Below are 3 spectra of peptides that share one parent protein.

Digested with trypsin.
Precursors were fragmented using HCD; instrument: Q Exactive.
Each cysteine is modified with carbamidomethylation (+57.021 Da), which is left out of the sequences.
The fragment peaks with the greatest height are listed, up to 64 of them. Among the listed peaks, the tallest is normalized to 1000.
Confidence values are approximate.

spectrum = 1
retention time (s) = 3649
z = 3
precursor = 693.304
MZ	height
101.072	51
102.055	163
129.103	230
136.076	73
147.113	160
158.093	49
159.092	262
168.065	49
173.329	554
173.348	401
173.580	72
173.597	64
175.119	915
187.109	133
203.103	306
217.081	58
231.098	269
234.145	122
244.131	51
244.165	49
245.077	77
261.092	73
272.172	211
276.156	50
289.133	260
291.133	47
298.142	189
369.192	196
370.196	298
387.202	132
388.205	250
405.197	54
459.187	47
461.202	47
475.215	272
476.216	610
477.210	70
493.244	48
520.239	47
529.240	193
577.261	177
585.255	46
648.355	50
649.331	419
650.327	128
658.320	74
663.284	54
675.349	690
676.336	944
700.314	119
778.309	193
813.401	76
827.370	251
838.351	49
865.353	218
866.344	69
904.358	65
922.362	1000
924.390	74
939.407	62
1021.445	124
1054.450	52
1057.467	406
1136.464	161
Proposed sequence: TEDKPEIEDVGSDEEEEK
Certainty: near certain, 99%
Alternative assignments: nothing close
Peak annotations: {"Imm-E": 102.055, "y1-H2O": 129.103, "y1": 147.113, "y3++": 203.103, "b2": 231.098, "internal-VGS": 244.131, "y2": 276.156, "y3": 405.197, "b9-H2O++": 520.239, "b9++": 529.240, "y5": 663.284, "b6": 700.314, "y6": 778.309, "b7": 813.401, "y7": 865.353, "y8-H2O": 904.358, "y8": 922.362, "y9": 1021.445, "b9": 1057.467, "y10": 1136.464}

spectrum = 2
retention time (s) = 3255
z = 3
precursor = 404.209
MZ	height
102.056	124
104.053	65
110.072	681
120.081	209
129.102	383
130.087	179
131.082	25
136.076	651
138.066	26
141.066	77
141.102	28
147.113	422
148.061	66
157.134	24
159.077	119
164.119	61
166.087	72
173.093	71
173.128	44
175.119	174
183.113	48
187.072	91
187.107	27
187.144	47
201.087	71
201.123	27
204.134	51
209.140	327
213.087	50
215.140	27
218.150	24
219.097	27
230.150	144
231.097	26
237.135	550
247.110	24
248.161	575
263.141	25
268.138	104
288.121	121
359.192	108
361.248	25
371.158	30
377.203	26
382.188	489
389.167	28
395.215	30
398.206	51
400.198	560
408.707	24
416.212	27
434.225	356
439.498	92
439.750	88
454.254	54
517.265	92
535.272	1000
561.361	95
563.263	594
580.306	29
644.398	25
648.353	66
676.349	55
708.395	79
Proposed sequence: HVYYITGETK
Certainty: near certain, 99%
Alternative assignments: nothing close
Peak annotations: {"Imm-E": 102.056, "Imm-H": 110.072, "y1-H2O": 129.102, "y1-NH3": 130.087, "internal-TG-CO": 131.082, "Imm-Y": 136.076, "internal-TG-H2O": 141.066, "y1": 147.113, "internal-TG": 159.077, "internal-GE": 187.072, "internal-IT-CO": 187.144, "a2": 209.140, "internal-ET-H2O": 213.087, "internal-IT": 215.140, "y2-H2O": 230.150, "internal-ET": 231.097, "b2": 237.135, "y2": 248.161, "internal-VY": 263.141, "y5++": 268.138, "internal-TGE": 288.121, "y3-H2O": 359.192, "y3": 377.203, "b3-H2O": 382.188, "internal-TGET": 389.167, "precursor-H2O+++": 398.206, "b3": 400.198, "b7-H2O++": 408.707, "y4-H2O": 416.212, "y4": 434.225, "y5-H2O": 517.265, "y5": 535.272, "b4": 563.263, "y6": 648.353, "b5": 676.349}

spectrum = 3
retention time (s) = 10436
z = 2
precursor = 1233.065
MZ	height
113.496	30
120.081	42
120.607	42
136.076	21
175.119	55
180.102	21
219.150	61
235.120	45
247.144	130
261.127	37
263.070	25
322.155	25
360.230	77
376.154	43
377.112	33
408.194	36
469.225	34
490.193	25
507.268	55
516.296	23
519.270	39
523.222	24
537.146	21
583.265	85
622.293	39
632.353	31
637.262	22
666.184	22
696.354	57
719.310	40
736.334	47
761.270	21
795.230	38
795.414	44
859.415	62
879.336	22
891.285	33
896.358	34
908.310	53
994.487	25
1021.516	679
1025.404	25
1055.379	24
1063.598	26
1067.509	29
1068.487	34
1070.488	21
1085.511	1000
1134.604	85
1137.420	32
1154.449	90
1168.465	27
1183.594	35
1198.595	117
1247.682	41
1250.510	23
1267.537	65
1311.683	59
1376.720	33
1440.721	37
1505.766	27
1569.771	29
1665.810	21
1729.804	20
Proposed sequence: VFIM[Oxidation]DNCEELIPEYLNFM[Oxidation]R
Certainty: near certain, 99%
Alternative assignments: nothing close
Peak annotations: {"Imm-F": 120.081, "Imm-Y": 136.076, "y1": 175.119, "a2": 219.150, "b2": 247.144, "internal-IM[Oxidation]": 261.127, "internal-M[Oxidation]D": 263.070, "y2": 322.155, "b3": 360.230, "internal-IM[Oxidation]D": 376.154, "internal-M[Oxidation]DN": 377.112, "internal-FIM[Oxidation]": 408.194, "y3": 469.225, "b4": 507.268, "y4-CH4SO": 519.270, "internal-FIM[Oxidation]D": 523.222, "internal-M[Oxidation]DNC": 537.146, "y4": 583.265, "b5": 622.293, "y5-CH4SO": 632.353, "y5": 696.354, "b6-NH3": 719.310, "b6": 736.334, "y6-CH4SO": 795.414, "y6": 859.415, "b7-NH3": 879.336, "b7": 896.358, "y8-CH4SO": 1021.516, "b8": 1025.404, "y8-H2O": 1067.509, "y8-NH3": 1068.487, "y8": 1085.511, "y9-CH4SO": 1134.604, "b9-NH3": 1137.420, "b9": 1154.449, "y9": 1198.595, "y10-CH4SO": 1247.682, "b10-NH3": 1250.510, "b10": 1267.537, "y10": 1311.683, "y11-CH4SO": 1376.720, "y11": 1440.721, "y12-CH4SO": 1505.766, "y12": 1569.771, "y13": 1729.804}

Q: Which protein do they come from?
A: Heat shock protein HSP 90-alpha (HSP90AA1, P11501, Gallus gallus).

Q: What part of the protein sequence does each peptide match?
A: TEDKPEIEDVGSDEEEEK (248-265), VFIMDNCEELIPEYLNFMR (364-382), HVYYITGETK (486-495).

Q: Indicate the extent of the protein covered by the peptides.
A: 47 of 728 residues, which is 6%.